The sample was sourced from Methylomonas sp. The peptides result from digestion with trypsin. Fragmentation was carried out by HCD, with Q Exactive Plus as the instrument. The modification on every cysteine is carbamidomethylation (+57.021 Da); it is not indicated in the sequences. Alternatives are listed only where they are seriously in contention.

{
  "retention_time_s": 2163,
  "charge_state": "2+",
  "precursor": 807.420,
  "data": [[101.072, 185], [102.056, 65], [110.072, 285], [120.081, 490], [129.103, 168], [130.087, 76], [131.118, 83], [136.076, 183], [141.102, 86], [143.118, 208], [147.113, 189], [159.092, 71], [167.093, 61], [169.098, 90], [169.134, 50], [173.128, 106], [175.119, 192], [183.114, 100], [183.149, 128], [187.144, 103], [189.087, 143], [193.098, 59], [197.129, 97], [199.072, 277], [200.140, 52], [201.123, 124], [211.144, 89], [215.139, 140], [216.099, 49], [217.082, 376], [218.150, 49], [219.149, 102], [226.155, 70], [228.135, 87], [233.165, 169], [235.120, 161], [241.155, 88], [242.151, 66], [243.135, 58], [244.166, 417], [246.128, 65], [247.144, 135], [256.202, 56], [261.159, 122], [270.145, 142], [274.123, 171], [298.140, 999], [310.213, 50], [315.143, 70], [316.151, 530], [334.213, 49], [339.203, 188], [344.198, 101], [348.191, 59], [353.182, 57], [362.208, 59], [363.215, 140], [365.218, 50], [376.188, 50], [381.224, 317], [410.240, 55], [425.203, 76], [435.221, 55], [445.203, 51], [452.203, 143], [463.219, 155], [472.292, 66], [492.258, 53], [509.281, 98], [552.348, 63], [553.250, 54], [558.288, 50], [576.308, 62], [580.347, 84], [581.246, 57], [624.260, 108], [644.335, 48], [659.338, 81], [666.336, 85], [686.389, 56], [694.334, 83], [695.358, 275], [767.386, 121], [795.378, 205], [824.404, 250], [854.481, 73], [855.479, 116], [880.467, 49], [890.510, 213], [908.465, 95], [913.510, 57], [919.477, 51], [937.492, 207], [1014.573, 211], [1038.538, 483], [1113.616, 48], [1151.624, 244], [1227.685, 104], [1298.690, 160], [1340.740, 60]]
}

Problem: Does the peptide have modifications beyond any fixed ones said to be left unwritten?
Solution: None.

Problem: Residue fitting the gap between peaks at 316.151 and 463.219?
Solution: The gap is 147.068, which matches phenylalanine (F), residue mass 147.068.

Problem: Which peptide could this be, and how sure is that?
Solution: {"DTVFLTLEWQHPK": 0.99}

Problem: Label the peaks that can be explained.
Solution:
147.113 y(1)
244.166 y(2)
381.224 y(3)
509.281 y(4)
695.358 y(5)
824.404 y(6)
937.492 y(7)
1038.538 y(8)
1151.624 y(9)
1298.690 y(10)
217.082 b(2)
316.151 b(3)
463.219 b(4)
576.308 b(5)
919.477 b(8)
129.103 y(1)-H2O
130.087 y(1)-NH3
226.155 y(2)-H2O
363.215 y(3)-H2O
492.258 y(4)-NH3
199.072 b(2)-H2O
298.140 b(3)-H2O
445.203 b(4)-H2O
558.288 b(5)-H2O
659.338 b(6)-H2O
189.087 a(2)
435.221 a(4)
173.128 TV-CO internal
183.114 TV-H2O internal
187.144 LT-CO internal
197.129 LT-H2O internal
201.123 TV internal
215.139 LT internal
219.149 VF-CO internal
233.165 FL-CO internal
235.120 HP internal
243.135 LE internal
247.144 VF internal
261.159 FL internal
315.143 WQ internal
344.198 FLT-H2O internal
348.191 TVF internal
362.208 FLT internal
452.203 WQH internal
581.246 EWQH internal
101.072 imm Q
102.056 imm E
110.072 imm H
120.081 imm F
159.092 imm W

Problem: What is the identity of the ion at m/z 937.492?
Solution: m/z 937.492 is labelled y(7), which refers to the last 7 residues (LEWQHPK), charge 1+.

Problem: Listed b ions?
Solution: b2, b3, b4, b5 and b8.

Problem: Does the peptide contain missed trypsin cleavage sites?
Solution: None present.